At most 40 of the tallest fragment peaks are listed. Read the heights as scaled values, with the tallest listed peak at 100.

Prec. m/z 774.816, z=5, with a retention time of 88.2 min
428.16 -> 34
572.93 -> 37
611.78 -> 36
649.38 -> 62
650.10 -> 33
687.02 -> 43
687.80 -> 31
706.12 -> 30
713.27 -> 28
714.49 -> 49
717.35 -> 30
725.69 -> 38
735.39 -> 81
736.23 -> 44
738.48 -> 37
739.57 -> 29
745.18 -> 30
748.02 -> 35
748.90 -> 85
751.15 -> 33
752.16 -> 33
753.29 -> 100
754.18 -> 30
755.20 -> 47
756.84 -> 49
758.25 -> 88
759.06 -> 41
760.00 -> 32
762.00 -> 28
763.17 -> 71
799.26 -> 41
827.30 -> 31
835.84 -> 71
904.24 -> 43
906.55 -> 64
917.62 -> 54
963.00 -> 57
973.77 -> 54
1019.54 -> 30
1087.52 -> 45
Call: [Carbamidomethyl]-LLIHIPGQSQPSDLLYILDVQPQGGLLC[Carbamidomethyl]STQPSPK - long shot / LLIH[Carbamidomethyl]IPGQSQPSDLLYILDVQPQGGLLC[Carbamidomethyl]STQPSPK - long shot
The doubt is over which residue is modified.
Measured neutral mass: 3869.044 Da
Fragment ions (best match): 428.16 is y4, 572.93 is b10²⁺, 904.24 is y8, 906.55 is y17²⁺, 963.00 is y18²⁺, 973.77 is b17²⁺, 1019.54 is y19²⁺, 1087.52 is b19²⁺

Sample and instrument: The sample was digested using trypsin. Dissociation method: CID. The fragment scans are low resolution (about ±0.5 m/z).